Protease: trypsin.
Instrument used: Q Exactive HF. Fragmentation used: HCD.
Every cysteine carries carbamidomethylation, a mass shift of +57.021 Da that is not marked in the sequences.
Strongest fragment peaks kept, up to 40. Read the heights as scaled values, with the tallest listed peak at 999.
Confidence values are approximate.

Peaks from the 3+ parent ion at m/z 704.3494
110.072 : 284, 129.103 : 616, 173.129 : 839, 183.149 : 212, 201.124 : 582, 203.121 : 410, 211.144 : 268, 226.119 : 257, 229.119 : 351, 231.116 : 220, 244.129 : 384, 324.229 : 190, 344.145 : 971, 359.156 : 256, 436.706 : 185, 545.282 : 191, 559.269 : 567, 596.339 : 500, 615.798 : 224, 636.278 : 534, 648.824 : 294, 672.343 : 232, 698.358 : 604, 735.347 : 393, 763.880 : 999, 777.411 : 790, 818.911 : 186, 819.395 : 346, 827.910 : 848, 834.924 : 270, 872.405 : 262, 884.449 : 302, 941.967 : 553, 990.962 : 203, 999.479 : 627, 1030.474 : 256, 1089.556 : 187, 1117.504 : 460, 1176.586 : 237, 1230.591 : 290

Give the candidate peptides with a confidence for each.
IDDLQMVLNQTEDHRQR
Certainty: firm, 99%

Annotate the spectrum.
- 763.880: y(12)^2
- 344.145: b(3)
- 827.910: y(13)^2
- 999.479: y(16)^2
- 698.358: y(11)^2
- 201.124: a(2)
- 941.967: y(15)^2
- 596.339: y(4)
- 203.121: internal MV-CO
- 229.119: b(2)
- 819.395: y(13)-NH3^2
- 884.449: y(14)^2
- 648.824: y(10)^2
- 110.072: imm(H)
- 359.156: internal QTE
- 231.116: internal MV
- 990.962: y(16)-NH3^2
- 818.911: y(13)-H2O^2

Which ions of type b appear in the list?
b2 and b3.